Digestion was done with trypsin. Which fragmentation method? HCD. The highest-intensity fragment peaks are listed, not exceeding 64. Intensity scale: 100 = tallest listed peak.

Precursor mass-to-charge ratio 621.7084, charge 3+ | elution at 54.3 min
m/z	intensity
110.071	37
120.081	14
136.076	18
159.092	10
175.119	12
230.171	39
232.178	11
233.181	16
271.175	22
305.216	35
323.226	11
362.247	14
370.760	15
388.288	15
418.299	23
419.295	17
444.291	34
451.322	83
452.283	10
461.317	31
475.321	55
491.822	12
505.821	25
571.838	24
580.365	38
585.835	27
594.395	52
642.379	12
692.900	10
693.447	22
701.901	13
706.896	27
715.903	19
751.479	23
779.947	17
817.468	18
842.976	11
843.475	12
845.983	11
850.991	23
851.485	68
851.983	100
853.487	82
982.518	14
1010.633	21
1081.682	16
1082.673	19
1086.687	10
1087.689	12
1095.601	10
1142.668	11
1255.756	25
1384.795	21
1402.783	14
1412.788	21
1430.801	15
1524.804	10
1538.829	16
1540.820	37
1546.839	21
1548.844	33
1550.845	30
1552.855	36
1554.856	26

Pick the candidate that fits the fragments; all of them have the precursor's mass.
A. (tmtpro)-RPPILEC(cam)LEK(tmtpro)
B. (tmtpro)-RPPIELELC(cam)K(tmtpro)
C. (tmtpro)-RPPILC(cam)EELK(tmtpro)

Answer: A
Number of matched b and y ions: 15 for A, 10 for B and 10 for C.

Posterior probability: 99%
Annotated peaks: [(271.175, "b2-NH3++"), (305.216, "whole tag"), (451.322, "y1"), (461.317, "b1"), (505.821, "b6++"), (580.365, "y2"), (585.835, "b7++"), (642.379, "b8++"), (692.900, "y9-H2O++"), (693.447, "y3"), (701.901, "y9++"), (706.896, "b9++"), (751.479, "b4-NH3"), (853.487, "y4"), (982.518, "y5"), (1010.633, "b6"), (1095.601, "y6"), (1384.795, "y9-H2O"), (1402.783, "y9"), (1412.788, "b9")]